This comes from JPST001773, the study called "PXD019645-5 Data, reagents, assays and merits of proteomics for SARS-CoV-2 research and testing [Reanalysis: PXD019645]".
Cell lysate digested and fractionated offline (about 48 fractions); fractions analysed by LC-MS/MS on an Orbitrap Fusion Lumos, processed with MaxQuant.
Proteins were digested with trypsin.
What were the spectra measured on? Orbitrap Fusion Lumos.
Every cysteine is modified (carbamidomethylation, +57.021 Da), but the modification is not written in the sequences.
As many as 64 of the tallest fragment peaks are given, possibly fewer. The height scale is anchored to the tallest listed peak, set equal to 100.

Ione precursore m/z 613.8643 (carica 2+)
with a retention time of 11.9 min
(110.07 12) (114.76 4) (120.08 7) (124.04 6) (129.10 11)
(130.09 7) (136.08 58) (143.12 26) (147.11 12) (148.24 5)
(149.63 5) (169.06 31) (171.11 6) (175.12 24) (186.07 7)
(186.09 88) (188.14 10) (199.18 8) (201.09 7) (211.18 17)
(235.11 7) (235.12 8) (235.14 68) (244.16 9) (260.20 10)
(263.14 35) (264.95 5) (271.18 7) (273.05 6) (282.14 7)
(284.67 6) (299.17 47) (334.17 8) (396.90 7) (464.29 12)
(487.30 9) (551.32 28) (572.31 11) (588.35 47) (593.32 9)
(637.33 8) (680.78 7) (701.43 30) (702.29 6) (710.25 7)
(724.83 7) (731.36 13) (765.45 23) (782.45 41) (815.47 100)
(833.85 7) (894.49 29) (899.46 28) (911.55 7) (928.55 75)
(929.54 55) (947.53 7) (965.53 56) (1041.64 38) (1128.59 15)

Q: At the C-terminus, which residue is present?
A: Arginine, R.

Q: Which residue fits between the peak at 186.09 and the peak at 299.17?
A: The gap amounts to 113.08; the matching residue is leucine or isoleucine (L/I) at residue mass 113.08.

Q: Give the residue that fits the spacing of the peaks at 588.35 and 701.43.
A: A gap of 113.08 fits leucine or isoleucine (L/I), residue mass 113.08.

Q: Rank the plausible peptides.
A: GQILNLTQALR - firm, 99%

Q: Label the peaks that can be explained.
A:
169.06,b2-NH3+
175.12,y1+
186.09,b2+
271.18,a3+
282.14,b3-NH3+
299.17,b3+
487.30,y4+
588.35,y5+
701.43,y6+
815.47,y7+
928.55,y8+
1041.64,y9+

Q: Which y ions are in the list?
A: y1, y4, y5, y6, y7, y8 and y9.

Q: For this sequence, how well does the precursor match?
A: The error is -0.2 ppm, given a calculated m/z of 613.8644.

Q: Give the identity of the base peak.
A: m/z 815.47 corresponds to y7+, i.e. the last 7 residues (NLTQALR), charge 1+.

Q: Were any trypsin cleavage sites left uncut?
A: Zero missed sites.